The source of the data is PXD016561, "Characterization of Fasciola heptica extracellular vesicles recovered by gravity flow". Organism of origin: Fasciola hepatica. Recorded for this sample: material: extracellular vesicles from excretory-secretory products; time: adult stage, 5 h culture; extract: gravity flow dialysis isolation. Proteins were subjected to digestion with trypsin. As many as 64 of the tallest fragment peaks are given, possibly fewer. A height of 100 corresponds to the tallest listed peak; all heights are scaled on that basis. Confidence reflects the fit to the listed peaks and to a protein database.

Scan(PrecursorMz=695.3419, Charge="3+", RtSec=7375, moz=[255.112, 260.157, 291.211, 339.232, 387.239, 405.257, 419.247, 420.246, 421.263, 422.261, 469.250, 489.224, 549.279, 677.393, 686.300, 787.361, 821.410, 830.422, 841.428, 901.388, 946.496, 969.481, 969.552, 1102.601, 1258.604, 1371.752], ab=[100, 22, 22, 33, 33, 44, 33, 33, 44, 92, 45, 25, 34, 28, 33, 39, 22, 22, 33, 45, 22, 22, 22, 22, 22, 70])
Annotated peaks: y3 (469.25) | y6 (841.43) | y7 (969.48) | b8 (901.39)
Possible identities:
#1 NTAEDIEQTLQQMIFFR - 90%
Modified residues: none | Elemental formula: C91H142N24O30S | Share of listed intensity explained: 15% | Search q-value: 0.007 | Protein: Myoferlin (D915_000973, A0A4E0RXP6) | Protein positions: 229-245 | Taxon: Fasciola hepatica